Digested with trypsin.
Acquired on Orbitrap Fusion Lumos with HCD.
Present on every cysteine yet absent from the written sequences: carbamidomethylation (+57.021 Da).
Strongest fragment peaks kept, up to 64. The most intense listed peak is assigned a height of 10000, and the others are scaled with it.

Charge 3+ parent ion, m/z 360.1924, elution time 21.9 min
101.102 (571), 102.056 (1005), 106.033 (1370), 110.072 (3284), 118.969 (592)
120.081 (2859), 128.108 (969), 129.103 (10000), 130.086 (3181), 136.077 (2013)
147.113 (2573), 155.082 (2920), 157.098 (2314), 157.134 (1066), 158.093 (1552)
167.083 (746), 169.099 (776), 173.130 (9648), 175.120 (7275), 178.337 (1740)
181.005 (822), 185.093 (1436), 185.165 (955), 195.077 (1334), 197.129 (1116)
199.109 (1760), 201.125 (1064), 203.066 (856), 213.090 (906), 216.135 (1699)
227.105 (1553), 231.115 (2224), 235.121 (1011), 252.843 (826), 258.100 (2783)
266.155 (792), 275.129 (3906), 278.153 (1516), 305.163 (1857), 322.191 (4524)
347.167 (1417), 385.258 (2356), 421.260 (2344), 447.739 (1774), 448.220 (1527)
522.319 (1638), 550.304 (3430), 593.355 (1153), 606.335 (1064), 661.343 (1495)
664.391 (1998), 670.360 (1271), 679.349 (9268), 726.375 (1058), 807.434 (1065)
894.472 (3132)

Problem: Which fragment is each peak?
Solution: 102.056: E immonium, 120.081: F immonium, 157.098: a2, 158.093: y1-NH3, 167.083: b2-H2O, 175.120: y1, 185.093: b2, 305.163: y2-NH3, 322.191: y2, 421.260: y3, 447.739: y7++, 550.304: y4, 661.343: y5-H2O, 679.349: y5, 807.434: y6, 894.472: y7

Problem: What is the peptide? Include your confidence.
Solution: SPSKEEVFR
Reliability: 0.99
Not ruled out: nothing close

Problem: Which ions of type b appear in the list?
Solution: b2.

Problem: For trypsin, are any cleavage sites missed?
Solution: Yes, 1; the enzyme did not cut after K4.

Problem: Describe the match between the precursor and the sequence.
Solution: +9.2 ppm, based on a calculated m/z of 360.1891.